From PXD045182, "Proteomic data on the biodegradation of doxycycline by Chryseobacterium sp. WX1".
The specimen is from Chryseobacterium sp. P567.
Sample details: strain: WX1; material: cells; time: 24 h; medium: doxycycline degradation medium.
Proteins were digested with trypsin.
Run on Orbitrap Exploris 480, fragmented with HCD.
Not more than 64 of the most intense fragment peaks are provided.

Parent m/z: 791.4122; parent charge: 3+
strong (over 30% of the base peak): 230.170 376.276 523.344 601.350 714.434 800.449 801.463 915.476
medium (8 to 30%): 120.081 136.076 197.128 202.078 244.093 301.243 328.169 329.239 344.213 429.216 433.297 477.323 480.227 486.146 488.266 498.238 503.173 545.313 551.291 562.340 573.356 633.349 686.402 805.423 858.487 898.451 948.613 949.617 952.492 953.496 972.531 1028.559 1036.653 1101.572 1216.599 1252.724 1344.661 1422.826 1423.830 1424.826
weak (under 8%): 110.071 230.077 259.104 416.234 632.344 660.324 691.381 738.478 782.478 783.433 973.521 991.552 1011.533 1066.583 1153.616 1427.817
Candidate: [TMT6plex]-NSGLISGNEDQLDNYFK[TMT6plex], 0.99
Precursor mass error: +3.6 ppm
Matched intensity: 65%
Bond coverage: 15 of 16
From protein: Glutaminase (glsA, A0A411DKN8)
Residues: 207-223
Residues whose order the peaks leave open: S2-G3
Matched peaks:
mz,ion
120.081,F immonium
136.076,Y immonium
230.077,internal DN
230.170,intact tag
244.093,internal NE
259.104,internal SGN
344.213,b1
376.276,y1
488.266,b3
523.344,y2
573.356,a4
601.350,b4
686.402,y3
714.434,b5
800.449,y4
801.463,b6
858.487,b7
898.451,y5-NH3
915.476,y5
972.531,b8
1011.533,y6-NH3
1028.559,y6
1101.572,b9
1216.599,b10
1344.661,b11